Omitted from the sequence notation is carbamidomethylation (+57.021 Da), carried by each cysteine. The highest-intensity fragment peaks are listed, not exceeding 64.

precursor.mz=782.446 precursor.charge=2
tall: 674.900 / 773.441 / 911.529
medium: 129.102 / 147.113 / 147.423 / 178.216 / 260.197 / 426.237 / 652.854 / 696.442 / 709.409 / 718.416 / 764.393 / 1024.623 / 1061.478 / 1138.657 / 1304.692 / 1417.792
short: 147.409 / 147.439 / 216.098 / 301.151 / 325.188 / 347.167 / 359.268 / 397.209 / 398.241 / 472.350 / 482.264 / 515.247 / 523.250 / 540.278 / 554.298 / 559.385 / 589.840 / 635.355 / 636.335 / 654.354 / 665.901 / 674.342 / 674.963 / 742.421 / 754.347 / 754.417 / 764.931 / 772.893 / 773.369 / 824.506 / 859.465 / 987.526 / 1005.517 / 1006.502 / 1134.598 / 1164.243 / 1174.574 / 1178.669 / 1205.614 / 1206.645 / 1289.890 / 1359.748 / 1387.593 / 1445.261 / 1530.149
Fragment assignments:
y1: 147.113
y2: 260.197
y3: 359.268
y4: 472.350
y5: 559.385
y6: 696.442
y7: 824.506
y8: 911.529
y9: 1024.623
y10: 1138.657
y12²⁺: 674.900
y13²⁺: 718.416
b3: 216.098
b5: 426.237
b6: 540.278
b10: 1005.517
b12: 1205.614
b13: 1304.692
b13²⁺: 652.854
b14: 1417.792
y1-H2O: 129.102
y12-H2O²⁺: 665.901
y13-H2O²⁺: 709.409
b6-NH3: 523.250
b7-H2O: 635.355
b7-NH3: 636.335
a5: 398.241
p-H2O²⁺: 773.441
int. PIN: 325.188
Proposed peptide: AGSPINLSQHSLVIK, probability 99%
Modified residues: none | Calculated monoisotopic mass: 1562.8780 Da | Share of listed intensity explained: 71% | Observed mass: 1562.877 Da | Residues the ladder does not order: A1-G2, P4-I5

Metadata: Experimental condition: run type: standard. Fragmentation technique: HCD. These are synthetic peptides, not a digest.